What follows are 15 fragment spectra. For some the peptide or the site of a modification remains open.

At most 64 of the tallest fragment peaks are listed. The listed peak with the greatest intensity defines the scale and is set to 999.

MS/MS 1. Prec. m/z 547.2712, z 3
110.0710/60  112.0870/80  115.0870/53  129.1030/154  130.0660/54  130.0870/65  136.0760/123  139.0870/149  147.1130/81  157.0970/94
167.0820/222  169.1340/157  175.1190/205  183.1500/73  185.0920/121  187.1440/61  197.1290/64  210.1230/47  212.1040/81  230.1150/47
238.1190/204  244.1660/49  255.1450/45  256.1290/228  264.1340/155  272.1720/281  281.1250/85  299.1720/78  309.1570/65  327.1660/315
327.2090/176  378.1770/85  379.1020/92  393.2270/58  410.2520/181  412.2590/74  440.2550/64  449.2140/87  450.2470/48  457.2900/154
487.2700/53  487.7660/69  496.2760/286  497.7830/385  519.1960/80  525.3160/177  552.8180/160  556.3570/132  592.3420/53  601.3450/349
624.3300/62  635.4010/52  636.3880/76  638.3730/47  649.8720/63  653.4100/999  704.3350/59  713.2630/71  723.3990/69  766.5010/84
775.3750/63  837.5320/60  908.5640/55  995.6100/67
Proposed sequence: SSS[+79.9663]PPLPPRPQSGPR
Certainty: 0.55
Close rivals: SS[+79.9663]SPPLPPRPQSGPR, probability 0.15; S[+79.9663]SSPPLPPRPQSGPR, probability 0.15
The peaks do not settle the modification site.
Protein match: GTPase-activating protein GYP7 (NCU03661, Q7S7B2)
Species: Neurospora crassa
Peak labels for the leading candidate:
ion	m/z
y11^2+	601.3450
y9^2+	496.2760
y2	272.1720
y1	175.1190
y10^2+	552.8180
y5-NH3^2+	264.1340
R-NH3 immonium	112.0870
y9-NH3^2+	487.7660
y12^2+	649.8720
y9-H2O^2+	487.2700
y11-H2O^2+	592.3420
y2-NH3	255.1450

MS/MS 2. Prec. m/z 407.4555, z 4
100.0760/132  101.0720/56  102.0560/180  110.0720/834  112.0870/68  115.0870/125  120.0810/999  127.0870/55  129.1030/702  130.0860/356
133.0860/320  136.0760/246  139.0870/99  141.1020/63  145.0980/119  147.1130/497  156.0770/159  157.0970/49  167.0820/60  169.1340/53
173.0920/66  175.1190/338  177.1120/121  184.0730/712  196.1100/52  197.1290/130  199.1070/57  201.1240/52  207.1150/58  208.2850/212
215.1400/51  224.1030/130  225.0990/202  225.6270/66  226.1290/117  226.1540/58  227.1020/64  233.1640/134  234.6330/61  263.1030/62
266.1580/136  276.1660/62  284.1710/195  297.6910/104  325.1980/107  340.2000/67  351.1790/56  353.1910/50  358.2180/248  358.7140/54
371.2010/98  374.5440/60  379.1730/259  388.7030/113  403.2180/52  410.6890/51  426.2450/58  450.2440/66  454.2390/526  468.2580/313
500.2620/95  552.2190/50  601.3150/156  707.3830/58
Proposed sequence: ATS[+79.9663]PVRQPELPSHK
Certainty: 0.85
Error: +0.1 ppm
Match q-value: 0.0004
Protein match: Uncharacterized protein (NCU05575, Q7S6Y8)
Species: Neurospora crassa
Peak labels:
ion	m/z
H immonium	110.0720
y1-H2O	129.1030
y1	147.1130
y1-NH3	130.0860
y4	468.2580
y2	284.1710
E immonium	102.0560
a2	145.0980
y3	371.2010
R-NH3 immonium	112.0870
y4-H2O	450.2440
b2	173.0920
y4-H2O^2+	225.6270
y4^2+	234.6330
int. PVRQPE	707.3830
Q immonium	101.0720
b7^2+	410.6890
y3-H2O	353.1910

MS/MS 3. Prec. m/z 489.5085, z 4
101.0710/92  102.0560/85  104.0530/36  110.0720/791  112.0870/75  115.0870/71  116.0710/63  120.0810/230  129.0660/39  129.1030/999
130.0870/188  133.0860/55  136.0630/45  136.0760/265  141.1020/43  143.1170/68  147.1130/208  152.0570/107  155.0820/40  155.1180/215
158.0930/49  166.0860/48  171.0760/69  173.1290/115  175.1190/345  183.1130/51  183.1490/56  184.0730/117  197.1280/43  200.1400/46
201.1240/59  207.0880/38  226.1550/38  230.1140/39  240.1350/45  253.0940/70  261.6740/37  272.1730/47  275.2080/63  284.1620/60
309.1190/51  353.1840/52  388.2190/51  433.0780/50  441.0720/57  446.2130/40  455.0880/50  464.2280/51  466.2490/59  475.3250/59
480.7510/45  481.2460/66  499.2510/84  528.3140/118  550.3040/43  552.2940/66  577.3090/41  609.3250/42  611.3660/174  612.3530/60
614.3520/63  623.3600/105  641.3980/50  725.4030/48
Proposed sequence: SIST[+79.9663]QLPGHTAHGLSLKK
Certainty: 0.25
Close rivals: SIS[+79.9663]TQLPGHTAHGLSLKK, probability 0.25; S[+79.9663]ISTQLPGHTAHGLSLKK, probability 0.15; SISTQLPGHT[+79.9663]AHGLSLKK, probability 0.15
The peaks do not settle the modification site.
Peak labels for the leading candidate:
ion	m/z
y1-H2O	129.1030
H immonium	110.0720
y1	147.1130
y1-NH3	130.0870
a2	173.1290
y12^2+	623.3600
Q immonium	101.0710
b5-H3PO4	499.2510
y2	275.2080
y12-H2O^2+	614.3520
b2	201.1240
y4	475.3250
int. PGHTA	464.2280
b2-H2O	183.1130

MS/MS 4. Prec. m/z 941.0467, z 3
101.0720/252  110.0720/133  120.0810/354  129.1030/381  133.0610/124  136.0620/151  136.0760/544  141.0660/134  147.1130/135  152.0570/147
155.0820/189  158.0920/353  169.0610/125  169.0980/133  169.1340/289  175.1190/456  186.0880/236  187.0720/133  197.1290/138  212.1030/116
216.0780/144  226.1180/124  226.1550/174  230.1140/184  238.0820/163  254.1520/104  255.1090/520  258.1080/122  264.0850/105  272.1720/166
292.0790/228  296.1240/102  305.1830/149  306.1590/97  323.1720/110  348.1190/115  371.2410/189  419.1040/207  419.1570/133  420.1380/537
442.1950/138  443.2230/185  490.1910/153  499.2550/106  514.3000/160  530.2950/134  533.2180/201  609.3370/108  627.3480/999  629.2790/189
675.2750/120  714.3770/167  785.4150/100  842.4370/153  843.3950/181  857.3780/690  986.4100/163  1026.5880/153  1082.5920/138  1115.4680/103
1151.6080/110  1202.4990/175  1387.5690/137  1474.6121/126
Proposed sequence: NASYDAAYS[+79.9663]AGPVSGQSEEPMGEHMR
Certainty: 0.40
Close rivals: NAS[+79.9663]YDAAYSAGPVSGQSEEPMGEHMR, probability 0.35; NASYDAAYSAGPVS[+79.9663]GQSEEPMGEHMR, probability 0.10; NASYDAAY[+79.9663]SAGPVSGQSEEPMGEHMR, probability 0.05
The peaks do not settle the modification site.
Protein match: Female fertility-7 (ff-7, Q1K622)
Species: Neurospora crassa
Peak labels for the leading candidate:
ion	m/z
y7	857.3780
Y immonium	136.0760
b3-H2O	255.1090
y1	175.1190
a2	158.0920
Q immonium	101.0720
b2	186.0880
y5	629.2790
y3	443.2230
y10	1202.4990
y8	986.4100
y12	1387.5690
b4-NH3	419.1570
H immonium	110.0720
y13	1474.6121
b2-NH3	169.0610
int. AGP	226.1180
int. DAA	258.1080
b7-H2O	675.2750
int. GPV	254.1520
y9	1115.4680
y2	306.1590

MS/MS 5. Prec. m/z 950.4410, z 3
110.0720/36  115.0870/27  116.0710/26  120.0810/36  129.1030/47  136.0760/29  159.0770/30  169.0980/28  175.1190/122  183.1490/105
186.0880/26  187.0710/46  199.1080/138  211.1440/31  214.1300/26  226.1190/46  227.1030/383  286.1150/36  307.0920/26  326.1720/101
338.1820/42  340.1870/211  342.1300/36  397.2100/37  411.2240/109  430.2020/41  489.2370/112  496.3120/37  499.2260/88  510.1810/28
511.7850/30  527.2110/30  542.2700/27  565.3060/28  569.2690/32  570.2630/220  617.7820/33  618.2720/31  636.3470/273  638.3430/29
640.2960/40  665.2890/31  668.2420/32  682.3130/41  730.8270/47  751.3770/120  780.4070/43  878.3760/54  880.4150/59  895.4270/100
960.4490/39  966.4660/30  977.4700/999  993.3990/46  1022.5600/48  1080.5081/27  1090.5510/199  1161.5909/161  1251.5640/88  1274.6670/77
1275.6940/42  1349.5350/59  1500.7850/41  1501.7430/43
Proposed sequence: GRSES[+79.9663]APIDANGNPELALPEDANIYR
Certainty: 0.85
Close rivals: GRS[+79.9663]ESAPIDANGNPELALPEDANIYR, probability 0.10
The peaks do not settle the modification site.
Error: -0.6 ppm
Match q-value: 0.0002
Protein match: VASt domain-containing protein (NCU06999, V5IMX1)
Species: Neurospora crassa
Peak labels for the leading candidate:
ion	m/z
y8	977.4700
int. PE	227.1030
y5	636.3470
b6-H3PO4	570.2630
int. PEL	340.1870
y9	1090.5510
y10	1161.5909
int. PE-CO	199.1080
y1	175.1190
y6	751.3770
y8^2+	489.2370
int. PELA	411.2240
int. PI-CO	183.1490
int. PID	326.1720
b9-H3PO4	895.4270
b13-H3PO4	1251.5640
b5-H3PO4	499.2260
y11	1274.6670
y7	880.4150
b13	1349.5350
b8	878.3760
b9	993.3990
int. DA	187.0710
b8-H3PO4	780.4070
y2	338.1820
b4	430.2020
y13	1500.7850
int. PEDANI	640.2960
y8-NH3	960.4490
int. APID	397.2100
int. PED	342.1300
int. NGN	286.1150
b6	668.2420
b12-H3PO4^2+	569.2690
int. PI	211.1440
b10-H3PO4	966.4660
int. PEDAN	527.2110
int. DA-CO	159.0770
Y immonium	136.0760
int. AP	169.0980
y4	565.3060
b11-H3PO4	1080.5081
int. AN	186.0880
b2	214.1300

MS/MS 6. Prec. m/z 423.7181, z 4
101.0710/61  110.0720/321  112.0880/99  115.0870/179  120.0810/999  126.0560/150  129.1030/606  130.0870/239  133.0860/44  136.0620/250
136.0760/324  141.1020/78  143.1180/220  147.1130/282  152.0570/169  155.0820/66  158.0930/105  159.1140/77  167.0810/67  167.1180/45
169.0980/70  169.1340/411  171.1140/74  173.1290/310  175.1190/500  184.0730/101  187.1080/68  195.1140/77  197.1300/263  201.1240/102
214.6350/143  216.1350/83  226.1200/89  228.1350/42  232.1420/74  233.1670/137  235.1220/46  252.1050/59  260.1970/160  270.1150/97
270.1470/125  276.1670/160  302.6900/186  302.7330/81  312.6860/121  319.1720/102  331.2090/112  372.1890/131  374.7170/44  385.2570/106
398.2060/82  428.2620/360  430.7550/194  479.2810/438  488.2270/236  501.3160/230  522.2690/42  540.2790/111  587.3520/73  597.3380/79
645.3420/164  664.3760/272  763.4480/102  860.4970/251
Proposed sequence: SKSS[+79.9663]PAPPPVYPTKR
Certainty: 0.80
Close rivals: SKS[+79.9663]SPAPPPVYPTKR, probability 0.20
The peaks do not settle the modification site.
Protein match: GTPase activating protein (NCU06362, Q7S9U4)
Species: Neurospora crassa
Peak labels for the leading candidate:
ion	m/z
y1	175.1190
y8^2+	479.2810
Y immonium	136.0760
y5	664.3760
y7	860.4970
y4	501.3160
y7^2+	430.7550
b4-H3PO4	372.1890
b6-H3PO4	540.2790
y1-NH3	158.0930
b7-H3PO4^2+	319.1720
y6	763.4480
R-NH3 immonium	112.0880
b2	216.1350
b5-H3PO4^2+	235.1220

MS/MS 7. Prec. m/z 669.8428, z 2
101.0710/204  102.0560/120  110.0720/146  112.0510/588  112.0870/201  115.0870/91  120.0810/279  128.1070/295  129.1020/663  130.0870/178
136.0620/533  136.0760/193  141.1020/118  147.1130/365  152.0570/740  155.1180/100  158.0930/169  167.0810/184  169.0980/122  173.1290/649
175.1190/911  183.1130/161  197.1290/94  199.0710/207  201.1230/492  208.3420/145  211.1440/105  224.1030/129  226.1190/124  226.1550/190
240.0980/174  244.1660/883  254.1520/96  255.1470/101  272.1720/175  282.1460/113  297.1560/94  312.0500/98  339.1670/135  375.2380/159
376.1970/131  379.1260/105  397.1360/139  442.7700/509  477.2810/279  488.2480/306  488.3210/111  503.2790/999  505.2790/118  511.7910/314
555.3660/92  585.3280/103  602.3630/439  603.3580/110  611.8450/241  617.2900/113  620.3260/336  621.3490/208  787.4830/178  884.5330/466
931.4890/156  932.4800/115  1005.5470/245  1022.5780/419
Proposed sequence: VTSS[+79.9663]PGKNLSIR
Certainty: 0.98
Error: +0.5 ppm
Protein match: Uncharacterized protein (NCU05602, Q7S6W3)
Species: Neurospora crassa
Peak labels:
ion	m/z
y1	175.1190
a2	173.1290
y8^2+	442.7700
b2	201.1230
y8	884.5330
y5	602.3630
y9-H3PO4^2+	477.2810
R-NH3 immonium	112.0870
y7	787.4830
y1-NH3	158.0930
b2-H2O	183.1130
y3	375.2380
y4	488.3210

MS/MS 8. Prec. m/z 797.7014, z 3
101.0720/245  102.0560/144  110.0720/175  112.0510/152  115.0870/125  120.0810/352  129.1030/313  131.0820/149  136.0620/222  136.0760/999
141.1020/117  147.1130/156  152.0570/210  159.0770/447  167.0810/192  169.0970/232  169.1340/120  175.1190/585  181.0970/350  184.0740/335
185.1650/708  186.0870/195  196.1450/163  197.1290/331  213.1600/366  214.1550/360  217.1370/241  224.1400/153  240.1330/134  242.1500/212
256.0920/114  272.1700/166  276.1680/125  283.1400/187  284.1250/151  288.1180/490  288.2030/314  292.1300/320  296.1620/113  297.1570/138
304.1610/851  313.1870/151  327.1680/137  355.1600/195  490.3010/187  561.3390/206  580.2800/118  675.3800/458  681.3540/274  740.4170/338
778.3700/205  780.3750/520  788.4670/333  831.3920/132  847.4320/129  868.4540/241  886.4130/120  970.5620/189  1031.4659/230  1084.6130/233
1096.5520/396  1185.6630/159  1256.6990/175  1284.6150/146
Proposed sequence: [-17.0265]-QRVPSNDPAQASPSLFS[+79.9663]LEER
Certainty: 0.25
Close rivals: [-17.0265]-QRVPS[+79.9663]NDPAQASPSLFSLEER, probability 0.20; [-17.0265]-QRVPSNDPAQAS[+79.9663]PSLFSLEER, probability 0.10
The peaks do not settle the modification site.
Peak labels for the leading candidate:
ion	m/z
y2	304.1610
y1	175.1190
b7	780.3750
F immonium	120.0810
Q immonium	101.0720
E immonium	102.0560
b16-NH3^2+	831.3920

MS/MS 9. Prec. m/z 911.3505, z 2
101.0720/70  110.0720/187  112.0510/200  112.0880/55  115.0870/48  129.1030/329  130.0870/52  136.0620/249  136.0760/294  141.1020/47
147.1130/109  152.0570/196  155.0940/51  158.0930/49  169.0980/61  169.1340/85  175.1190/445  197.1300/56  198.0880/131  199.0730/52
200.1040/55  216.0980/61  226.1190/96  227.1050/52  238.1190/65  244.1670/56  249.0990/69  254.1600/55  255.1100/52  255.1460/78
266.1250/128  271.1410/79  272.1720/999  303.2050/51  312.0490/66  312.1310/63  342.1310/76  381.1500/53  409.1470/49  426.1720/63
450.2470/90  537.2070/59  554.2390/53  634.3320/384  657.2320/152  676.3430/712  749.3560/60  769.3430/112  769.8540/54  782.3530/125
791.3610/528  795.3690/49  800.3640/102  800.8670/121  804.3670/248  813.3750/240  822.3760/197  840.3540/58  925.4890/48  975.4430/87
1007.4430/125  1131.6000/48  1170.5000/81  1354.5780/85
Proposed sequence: NT[+79.9663]GGNQYTDDPEFQR
Certainty: 0.85
Error: -7.6 ppm
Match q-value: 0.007
Protein match: Syntaxin (NCU06777, Q1K8Z3)
Species: Neurospora crassa
Peak labels:
ion	m/z
y5	676.3430
y6	791.3610
y1	175.1190
Y immonium	136.0760
b2-H3PO4	198.0880
y8	1007.4430
y3	450.2470
y9	1170.5000
int. DPE	342.1310
Q immonium	101.0720
b4-H3PO4	312.1310
b5-H3PO4	426.1720
R-NH3 immonium	112.0880
b6-H3PO4	554.2390
b3-H3PO4	255.1100
y1-NH3	158.0930

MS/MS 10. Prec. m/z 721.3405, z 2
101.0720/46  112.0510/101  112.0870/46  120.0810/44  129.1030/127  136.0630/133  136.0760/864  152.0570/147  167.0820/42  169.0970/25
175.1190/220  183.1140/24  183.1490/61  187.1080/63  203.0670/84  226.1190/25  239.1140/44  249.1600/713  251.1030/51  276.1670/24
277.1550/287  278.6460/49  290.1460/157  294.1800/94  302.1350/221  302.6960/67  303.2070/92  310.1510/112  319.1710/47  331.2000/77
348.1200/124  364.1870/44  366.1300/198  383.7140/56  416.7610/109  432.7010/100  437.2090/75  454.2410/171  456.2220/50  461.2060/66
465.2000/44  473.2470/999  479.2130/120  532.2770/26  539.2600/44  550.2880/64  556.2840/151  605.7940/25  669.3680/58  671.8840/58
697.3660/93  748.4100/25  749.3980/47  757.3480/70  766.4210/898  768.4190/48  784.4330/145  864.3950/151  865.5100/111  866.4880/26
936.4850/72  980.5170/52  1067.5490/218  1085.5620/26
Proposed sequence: LYSDVPLT[+79.9663]PGGSR
Certainty: 0.99
Error: +1.0 ppm
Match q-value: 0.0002
Protein match: Zn(2)-C6 fungal-type domain-containing protein (NCU00445, Q7RXR4)
Species: Neurospora crassa
Peak labels:
ion	m/z
y5	473.2470
y8-H3PO4	766.4210
Y immonium	136.0760
a2	249.1600
b2	277.1550
int. SDV	302.1350
y1	175.1190
y11-H3PO4	1067.5490
int. YSD	366.1300
y6-H3PO4	556.2840
y8	864.3950
int. YSD-H2O	348.1200
b4	479.2130
y8^2+	432.7010
int. SD	203.0670
b4-H2O	461.2060
y7-H3PO4	669.3680
y8-H3PO4^2+	383.7140
y10-H3PO4	980.5170
int. YS	251.1030
y5-NH3	456.2220
y6-H3PO4^2+	278.6460
y3	319.1710
R-NH3 immonium	112.0870
b3	364.1870
int. YSDV	465.2000

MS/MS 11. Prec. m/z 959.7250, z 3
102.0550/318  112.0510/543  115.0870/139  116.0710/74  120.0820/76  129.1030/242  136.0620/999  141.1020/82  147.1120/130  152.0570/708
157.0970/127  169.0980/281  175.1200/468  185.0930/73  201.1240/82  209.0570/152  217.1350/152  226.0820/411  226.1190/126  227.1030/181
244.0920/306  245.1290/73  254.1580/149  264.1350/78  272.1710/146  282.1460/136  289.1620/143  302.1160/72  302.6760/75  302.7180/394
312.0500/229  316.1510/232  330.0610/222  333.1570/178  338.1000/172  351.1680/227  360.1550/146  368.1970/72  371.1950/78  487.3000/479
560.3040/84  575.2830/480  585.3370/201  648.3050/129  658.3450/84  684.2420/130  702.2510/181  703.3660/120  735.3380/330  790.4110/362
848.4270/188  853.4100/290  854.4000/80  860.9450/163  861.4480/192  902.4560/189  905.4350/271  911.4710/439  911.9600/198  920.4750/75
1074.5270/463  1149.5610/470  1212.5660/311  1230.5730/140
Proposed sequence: ENEPPSS[+79.9663]PSS[+79.9663]PPSSSTPFDSSEPSKR
Certainty: 0.35
Close rivals: ENEPPS[+79.9663]SPSS[+79.9663]PPSSSTPFDSSEPSKR, probability 0.15; ENEPPS[+79.9663]S[+79.9663]PSSPPSSSTPFDSSEPSKR, probability 0.15; ENEPPSS[+79.9663]PS[+79.9663]SPPSSSTPFDSSEPSKR, probability 0.10
The peaks do not settle the modification site.
Peak labels for the leading candidate:
ion	m/z
y10^2+	575.2830
y4	487.3000
y10	1149.5610
y1	175.1200
b2-H2O	226.0820
y7	790.4110
a1	102.0550
b2	244.0920
y16^2+	853.4100
y8	905.4350
int. PFD	360.1550
int. PPS	282.1460
int. PPS-H2O	264.1350
F immonium	120.0820

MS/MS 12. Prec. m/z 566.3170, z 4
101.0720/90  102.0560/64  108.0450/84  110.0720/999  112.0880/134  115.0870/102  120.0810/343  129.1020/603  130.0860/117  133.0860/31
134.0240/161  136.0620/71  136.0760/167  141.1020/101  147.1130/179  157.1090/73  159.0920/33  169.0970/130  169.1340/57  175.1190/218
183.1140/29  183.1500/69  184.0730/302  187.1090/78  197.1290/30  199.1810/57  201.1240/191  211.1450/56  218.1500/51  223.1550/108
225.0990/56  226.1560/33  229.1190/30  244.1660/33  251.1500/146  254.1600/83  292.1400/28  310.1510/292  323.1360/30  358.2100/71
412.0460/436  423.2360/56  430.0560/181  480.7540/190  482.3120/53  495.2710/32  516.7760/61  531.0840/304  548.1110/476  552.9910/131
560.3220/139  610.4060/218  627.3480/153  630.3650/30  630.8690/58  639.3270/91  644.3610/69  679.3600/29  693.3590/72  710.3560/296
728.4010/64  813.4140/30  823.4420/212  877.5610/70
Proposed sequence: REILDAPVRS[+79.9663]PAPAVPRPIK
Certainty: 0.90
Error: -0.9 ppm
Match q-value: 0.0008
Protein match: Zn(2)-C6 fungal-type domain-containing protein (NCU02012, Q7SFM0)
Species: Neurospora crassa
Peak labels:
ion	m/z
y1-H2O	129.1020
y5	610.4060
y1	147.1130
b5	627.3480
b10-H3PO4^2+	560.3220
R-NH3 immonium	112.0880
y1-NH3	130.0860
b12^2+	693.3590
y8	877.5610
b12-H3PO4^2+	644.3610
E immonium	102.0560
b14-H3PO4^2+	728.4010

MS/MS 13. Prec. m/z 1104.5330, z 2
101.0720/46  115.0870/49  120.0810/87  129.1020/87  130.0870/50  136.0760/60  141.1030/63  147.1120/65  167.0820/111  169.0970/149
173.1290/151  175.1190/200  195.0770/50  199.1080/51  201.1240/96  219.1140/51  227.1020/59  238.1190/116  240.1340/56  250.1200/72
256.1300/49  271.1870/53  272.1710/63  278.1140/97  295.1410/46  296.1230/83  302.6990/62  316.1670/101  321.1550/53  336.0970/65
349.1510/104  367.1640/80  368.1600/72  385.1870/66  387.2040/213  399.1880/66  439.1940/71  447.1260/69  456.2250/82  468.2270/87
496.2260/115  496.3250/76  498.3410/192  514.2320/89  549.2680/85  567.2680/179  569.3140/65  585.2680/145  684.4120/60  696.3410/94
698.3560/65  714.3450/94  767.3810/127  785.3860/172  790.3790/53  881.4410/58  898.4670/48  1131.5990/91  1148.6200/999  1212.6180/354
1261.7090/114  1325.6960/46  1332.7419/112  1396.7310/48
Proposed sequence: SIES[+79.9663]PAFAIPANNNGM[+15.9949]PLIR
Certainty: 0.80
Close rivals: S[+79.9663]IESPAFAIPANNNGM[+15.9949]PLIR, probability 0.10
The peaks do not settle the modification site.
Protein match: Bromodomain protein-3 (bdp-3, V5IPQ4)
Species: Neurospora crassa
Peak labels for the leading candidate:
ion	m/z
y11-CH4SO	1148.6200
y11	1212.6180
int. PAFA	387.2040
y1	175.1190
y4	498.3410
b8-H3PO4	785.3860
a2	173.1290
y12-CH4SO	1261.7090
y13-CH4SO	1332.7419
int. PAF	316.1670
b2	201.1240
b7-H3PO4	714.3450
F immonium	120.0810
b4-H3PO4	399.1880
int. S[+79.9663]PA	336.0970
y13	1396.7310
b9-H3PO4	898.4670
y12	1325.6960

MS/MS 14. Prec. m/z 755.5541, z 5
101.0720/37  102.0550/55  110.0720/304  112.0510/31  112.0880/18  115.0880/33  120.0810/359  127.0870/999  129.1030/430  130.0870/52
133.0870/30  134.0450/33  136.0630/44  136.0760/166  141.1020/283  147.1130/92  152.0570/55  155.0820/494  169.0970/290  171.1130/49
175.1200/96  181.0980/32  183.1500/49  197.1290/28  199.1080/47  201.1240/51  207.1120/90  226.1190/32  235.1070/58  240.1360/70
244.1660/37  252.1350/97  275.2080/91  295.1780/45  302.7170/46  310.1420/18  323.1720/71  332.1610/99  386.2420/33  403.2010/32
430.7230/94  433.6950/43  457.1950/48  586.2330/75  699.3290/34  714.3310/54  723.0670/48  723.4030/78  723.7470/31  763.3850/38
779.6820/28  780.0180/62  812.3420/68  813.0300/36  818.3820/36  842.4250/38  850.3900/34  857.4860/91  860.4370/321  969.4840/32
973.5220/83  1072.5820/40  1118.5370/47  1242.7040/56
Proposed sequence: GPPAYANTGRDS[+79.9663]LNGGDIHEEYHGLVLPTEEEKK
Certainty: 0.55
Close rivals: GPPAYANT[+79.9663]GRDSLNGGDIHEEYHGLVLPTEEEKK, probability 0.25; GPPAY[+79.9663]ANTGRDSLNGGDIHEEYHGLVLPTEEEKK, probability 0.10
The peaks do not settle the modification site.
Protein match: MFS peptide transporter (NCU05079, Q7RWK5)
Species: Neurospora crassa
Peak labels for the leading candidate:
ion	m/z
a2	127.0870
b2	155.0820
y1-H2O	129.1030
y7	860.4370
H immonium	110.0720
int. PA	169.0970
int. PA-CO	141.1020
Y immonium	136.0760
int. PAY	332.1610
b3	252.1350
y7^2+	430.7230
y1	147.1130
y2	275.2080
int. AY-CO	207.1120
y8	973.5220
int. PTEEE	586.2330
b4	323.1720
int. AY	235.1070
y11	1242.7040
E immonium	102.0550
int. PTEEEK	714.3310
y1-NH3	130.0870
int. GL	171.1130
int. PTEE	457.1950
int. PT	199.1080
a4	295.1780
y9	1072.5820
y6	763.3850
y7-H2O	842.4250
y3-H2O	386.2420
y16^2+	969.4840
int. PT-H2O	181.0980
int. PAYA	403.2010
R-NH3 immonium	112.0880

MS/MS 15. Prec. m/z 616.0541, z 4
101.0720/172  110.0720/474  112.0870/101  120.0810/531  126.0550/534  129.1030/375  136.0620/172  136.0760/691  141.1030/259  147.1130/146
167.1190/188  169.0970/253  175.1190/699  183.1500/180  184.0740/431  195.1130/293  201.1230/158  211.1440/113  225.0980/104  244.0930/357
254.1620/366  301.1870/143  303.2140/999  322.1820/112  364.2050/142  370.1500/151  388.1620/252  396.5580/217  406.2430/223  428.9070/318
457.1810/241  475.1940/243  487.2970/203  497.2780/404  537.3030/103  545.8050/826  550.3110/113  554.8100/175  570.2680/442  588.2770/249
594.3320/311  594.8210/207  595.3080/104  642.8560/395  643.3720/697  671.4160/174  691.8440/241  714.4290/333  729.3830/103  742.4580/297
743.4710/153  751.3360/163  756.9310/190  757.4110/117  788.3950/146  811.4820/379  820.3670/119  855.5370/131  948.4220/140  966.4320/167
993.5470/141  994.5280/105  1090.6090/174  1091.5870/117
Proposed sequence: SYHSIYSQIPPPPLAS[+79.9663]PQDKR
Certainty: 0.99
Error: +1.4 ppm
Protein match: RTA1-domain-containing protein (NCU03863, Q7RW71)
Species: Neurospora crassa
Peak labels:
ion	m/z
y2	303.2140
y10-H3PO4^2+	545.8050
y1	175.1190
Y immonium	136.0760
H immonium	110.0720
b5-H2O	570.2680
y9-H3PO4^2+	497.2780
y12-H3PO4^2+	642.8560
int. QD	244.0930
y11-H3PO4^2+	594.3320
int. PP	195.1130
b3	388.1620
b5	588.2770
b4	475.1940
b4-H2O	457.1810
y12^2+	691.8440
int. PP-CO	167.1190
int. IP-CO	183.1500
y10-H3PO4	1090.6090
Q immonium	101.0720
b8	966.4320
b6	751.3360
int. SI	201.1230
b3-H2O	370.1500
y9-H3PO4	993.5470
b8-H2O	948.4220
b7-H2O	820.3670
int. IP	211.1440
y5^2+	322.1820
int. HS	225.0980
R-NH3 immonium	112.0870

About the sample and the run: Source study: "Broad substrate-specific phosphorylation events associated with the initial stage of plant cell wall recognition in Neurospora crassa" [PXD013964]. The sample was taken from Neurospora crassa. The peptides come from proteins digested with trypsin. Data acquired on Q Exactive.